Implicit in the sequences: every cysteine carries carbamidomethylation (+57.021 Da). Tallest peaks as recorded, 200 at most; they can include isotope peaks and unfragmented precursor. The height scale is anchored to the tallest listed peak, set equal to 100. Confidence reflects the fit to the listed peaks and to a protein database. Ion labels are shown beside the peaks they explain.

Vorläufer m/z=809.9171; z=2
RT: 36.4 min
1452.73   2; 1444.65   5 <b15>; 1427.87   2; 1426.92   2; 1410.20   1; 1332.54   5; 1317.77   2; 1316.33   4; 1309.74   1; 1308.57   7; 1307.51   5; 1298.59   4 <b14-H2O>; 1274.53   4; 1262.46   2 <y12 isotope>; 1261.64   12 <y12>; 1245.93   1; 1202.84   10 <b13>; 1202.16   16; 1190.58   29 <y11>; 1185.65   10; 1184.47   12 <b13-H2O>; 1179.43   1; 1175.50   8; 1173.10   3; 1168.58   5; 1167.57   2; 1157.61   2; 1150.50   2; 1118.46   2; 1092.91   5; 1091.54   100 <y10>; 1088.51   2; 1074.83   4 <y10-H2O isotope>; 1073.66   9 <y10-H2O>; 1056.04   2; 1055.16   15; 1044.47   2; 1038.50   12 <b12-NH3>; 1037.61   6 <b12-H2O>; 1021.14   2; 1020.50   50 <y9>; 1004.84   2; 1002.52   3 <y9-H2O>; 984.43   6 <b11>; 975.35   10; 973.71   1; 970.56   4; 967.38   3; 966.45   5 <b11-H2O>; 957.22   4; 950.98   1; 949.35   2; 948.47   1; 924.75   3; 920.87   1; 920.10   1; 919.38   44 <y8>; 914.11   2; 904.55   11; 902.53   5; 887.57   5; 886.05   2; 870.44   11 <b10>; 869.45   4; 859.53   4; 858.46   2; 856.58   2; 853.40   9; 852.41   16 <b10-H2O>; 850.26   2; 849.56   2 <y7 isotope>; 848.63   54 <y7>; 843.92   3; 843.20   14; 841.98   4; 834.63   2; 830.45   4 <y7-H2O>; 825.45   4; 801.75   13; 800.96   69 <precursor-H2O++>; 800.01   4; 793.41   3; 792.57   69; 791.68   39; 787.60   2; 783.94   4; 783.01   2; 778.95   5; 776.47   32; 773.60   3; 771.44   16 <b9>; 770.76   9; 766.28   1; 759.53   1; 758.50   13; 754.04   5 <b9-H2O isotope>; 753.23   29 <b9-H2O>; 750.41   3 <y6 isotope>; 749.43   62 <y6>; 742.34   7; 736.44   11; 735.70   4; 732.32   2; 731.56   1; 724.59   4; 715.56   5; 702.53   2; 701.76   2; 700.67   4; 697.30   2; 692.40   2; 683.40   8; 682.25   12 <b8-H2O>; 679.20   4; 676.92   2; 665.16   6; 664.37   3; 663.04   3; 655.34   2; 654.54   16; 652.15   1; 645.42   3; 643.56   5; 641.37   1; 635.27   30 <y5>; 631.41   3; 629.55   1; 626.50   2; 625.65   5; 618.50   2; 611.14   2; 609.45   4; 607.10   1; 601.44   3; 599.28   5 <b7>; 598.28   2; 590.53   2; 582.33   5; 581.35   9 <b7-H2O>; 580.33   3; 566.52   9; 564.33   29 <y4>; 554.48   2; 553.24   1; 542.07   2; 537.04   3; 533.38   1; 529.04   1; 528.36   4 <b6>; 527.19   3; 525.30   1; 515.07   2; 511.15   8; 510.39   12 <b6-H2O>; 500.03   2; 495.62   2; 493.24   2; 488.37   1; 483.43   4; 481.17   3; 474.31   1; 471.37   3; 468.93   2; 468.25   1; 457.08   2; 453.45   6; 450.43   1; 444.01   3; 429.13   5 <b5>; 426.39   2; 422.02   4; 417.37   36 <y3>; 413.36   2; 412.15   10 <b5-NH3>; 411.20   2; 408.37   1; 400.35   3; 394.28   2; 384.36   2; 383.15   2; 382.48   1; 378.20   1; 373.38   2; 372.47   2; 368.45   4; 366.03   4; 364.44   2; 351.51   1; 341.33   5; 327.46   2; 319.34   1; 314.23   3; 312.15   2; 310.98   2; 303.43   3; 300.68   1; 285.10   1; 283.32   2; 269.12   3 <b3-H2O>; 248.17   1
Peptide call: QGTAAVATAVNAFNQR, probability 99%
Mods: none
Elemental formula: C68H111N23O23
Precursor mass error: -1.6 ppm
Intensity explained: 52%
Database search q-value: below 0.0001
Neutral mass: 1617.820 Da

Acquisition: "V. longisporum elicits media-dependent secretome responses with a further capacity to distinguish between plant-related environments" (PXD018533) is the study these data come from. Biological source: Verticillium longisporum. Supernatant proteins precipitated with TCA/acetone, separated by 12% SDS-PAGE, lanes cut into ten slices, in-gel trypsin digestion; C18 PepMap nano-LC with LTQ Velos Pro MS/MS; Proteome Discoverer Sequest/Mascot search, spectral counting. Sample conditions: strain: Vl43; material: culture supernatant (exoproteome); medium: simulated xylem medium; time: 4 days in test medium after 4 days pre-culture. The peptides come from proteins digested with trypsin. Spectra were acquired by CID fragmentation; the instrument was LTQ Orbitrap Velos. Fragments were measured at unit resolution, so match them within 0.5 m/z.